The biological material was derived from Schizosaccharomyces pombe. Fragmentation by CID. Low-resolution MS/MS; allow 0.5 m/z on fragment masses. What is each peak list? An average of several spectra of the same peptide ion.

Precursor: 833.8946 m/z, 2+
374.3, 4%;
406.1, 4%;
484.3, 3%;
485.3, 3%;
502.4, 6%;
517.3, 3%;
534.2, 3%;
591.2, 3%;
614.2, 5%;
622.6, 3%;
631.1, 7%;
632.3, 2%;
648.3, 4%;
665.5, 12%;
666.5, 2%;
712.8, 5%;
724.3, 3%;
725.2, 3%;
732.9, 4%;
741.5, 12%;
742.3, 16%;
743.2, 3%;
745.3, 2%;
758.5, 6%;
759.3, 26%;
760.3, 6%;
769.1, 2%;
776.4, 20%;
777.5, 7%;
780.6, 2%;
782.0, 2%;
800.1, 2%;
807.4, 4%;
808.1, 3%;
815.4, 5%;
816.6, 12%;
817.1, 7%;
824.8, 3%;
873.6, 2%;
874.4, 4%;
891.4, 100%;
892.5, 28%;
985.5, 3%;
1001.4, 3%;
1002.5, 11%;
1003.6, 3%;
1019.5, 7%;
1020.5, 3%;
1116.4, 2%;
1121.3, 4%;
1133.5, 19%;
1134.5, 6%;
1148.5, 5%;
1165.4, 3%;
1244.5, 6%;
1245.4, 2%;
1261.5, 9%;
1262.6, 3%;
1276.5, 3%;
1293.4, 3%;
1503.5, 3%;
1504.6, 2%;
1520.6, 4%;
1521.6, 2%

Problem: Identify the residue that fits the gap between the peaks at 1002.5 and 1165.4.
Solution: The separation is 162.9, consistent with tyrosine (Y) at residue mass 163.1.

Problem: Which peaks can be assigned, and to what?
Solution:
374.3  y3
502.4  y4
665.5  y5
891.4  y7
1019.5  y8
1133.5  y9
1261.5  y10
741.5  y12(2+)
406.1  b4
534.2  b5
776.4  b7
1002.5  b9
1165.4  b10
1520.6  b13
484.3  y4-H2O
485.3  y4-NH3
874.4  y7-NH3
517.3  b5-NH3
759.3  b7-NH3
985.5  b9-NH3
1148.5  b10-NH3
1276.5  b11-NH3
666.5  y5+i
760.3  b7-NH3+i
892.5  y7+i
1003.6  b9+i
1020.5  y8+i
1134.5  y9+i
1262.6  y10+i
1521.6  b13+i

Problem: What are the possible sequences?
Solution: NAGYQNQPEYQNLK
Confidence: 0.99

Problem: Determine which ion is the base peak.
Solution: Ion y7 is the peak at m/z 891.4: the last 7 residues (PEYQNLK), charge 1+.

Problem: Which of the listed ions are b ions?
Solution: b4, b5, b7, b9, b10 and b13.

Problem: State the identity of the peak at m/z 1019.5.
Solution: mz=1019.5; ion=y8; description=the last 8 residues (QPEYQNLK), charge 1+

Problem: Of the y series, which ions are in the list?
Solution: y3, y4, y5, y7, y8, y9, y10 and y12.